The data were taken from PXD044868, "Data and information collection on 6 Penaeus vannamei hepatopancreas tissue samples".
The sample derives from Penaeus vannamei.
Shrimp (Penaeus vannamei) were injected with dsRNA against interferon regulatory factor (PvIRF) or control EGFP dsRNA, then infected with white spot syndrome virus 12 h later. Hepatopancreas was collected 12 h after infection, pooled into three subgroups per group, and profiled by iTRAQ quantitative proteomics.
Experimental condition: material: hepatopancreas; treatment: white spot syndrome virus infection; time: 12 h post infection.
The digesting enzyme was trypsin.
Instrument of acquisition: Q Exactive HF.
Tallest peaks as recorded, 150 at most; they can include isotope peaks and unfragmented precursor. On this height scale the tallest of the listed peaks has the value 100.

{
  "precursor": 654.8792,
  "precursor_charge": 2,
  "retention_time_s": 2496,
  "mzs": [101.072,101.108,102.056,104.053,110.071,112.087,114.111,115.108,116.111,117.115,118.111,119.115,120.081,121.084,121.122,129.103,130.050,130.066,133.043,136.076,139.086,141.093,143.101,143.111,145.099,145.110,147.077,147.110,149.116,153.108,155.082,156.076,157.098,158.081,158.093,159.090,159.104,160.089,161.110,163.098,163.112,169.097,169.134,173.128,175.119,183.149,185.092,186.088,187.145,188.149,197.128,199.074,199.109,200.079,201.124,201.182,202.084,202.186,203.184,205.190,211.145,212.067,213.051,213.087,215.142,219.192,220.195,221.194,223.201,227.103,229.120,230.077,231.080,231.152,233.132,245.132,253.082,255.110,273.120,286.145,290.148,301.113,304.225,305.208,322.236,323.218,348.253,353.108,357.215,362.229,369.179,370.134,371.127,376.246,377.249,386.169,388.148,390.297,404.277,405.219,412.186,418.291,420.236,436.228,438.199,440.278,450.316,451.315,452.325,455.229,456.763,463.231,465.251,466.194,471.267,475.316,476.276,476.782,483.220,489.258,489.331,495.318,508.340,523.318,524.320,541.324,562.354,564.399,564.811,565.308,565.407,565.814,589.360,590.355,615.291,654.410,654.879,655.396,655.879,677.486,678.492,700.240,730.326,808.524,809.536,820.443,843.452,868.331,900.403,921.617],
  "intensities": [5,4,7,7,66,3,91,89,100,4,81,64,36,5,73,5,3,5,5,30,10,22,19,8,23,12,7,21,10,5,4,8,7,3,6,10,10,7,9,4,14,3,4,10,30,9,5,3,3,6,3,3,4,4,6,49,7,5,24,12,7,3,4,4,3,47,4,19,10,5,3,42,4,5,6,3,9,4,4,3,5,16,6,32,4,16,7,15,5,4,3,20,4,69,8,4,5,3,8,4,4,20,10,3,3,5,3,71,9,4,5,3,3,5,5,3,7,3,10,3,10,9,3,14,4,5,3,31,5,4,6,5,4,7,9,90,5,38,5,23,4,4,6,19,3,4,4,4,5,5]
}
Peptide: DNASLMLIK(+304.21) [99%]
Modified residues: an iTRAQ 8-plex tag on K9; Elemental formula: C50[13C]7H101N14[15N]O17S; Theoretical neutral mass: 1307.7426 Da; Mass error: +1.0 ppm; Bonds covered: 7 of 8; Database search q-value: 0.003; Protein: Annexin (C7M84_020853, A0A3R7QA34); Protein positions: 121-129; Species: Penaeus vannamei; Precursor neutral mass: 1307.744 Da; Order not shown by the fragments: D1-N2
Annotation: 451.32 y1, 564.40 y2, 677.49 y3, 808.52 y4, 921.62 y5, 230.08 b2, 301.11 b3, 388.15 b4, 212.07 b2-H2O, 213.05 b2-NH3, 370.13 b4-H2O, 483.22 b5-H2O, 202.08 a2, 273.12 a3, 654.88 parent++, 104.05 Imm-M, 114.11 tag reporter, 115.11 tag reporter, 116.11 tag reporter, 117.12 tag reporter, 118.11 tag reporter, 119.12 tag reporter, 121.12 tag reporter, 231.08 b2 isotope, 565.41 y2 isotope, 678.49 y3 isotope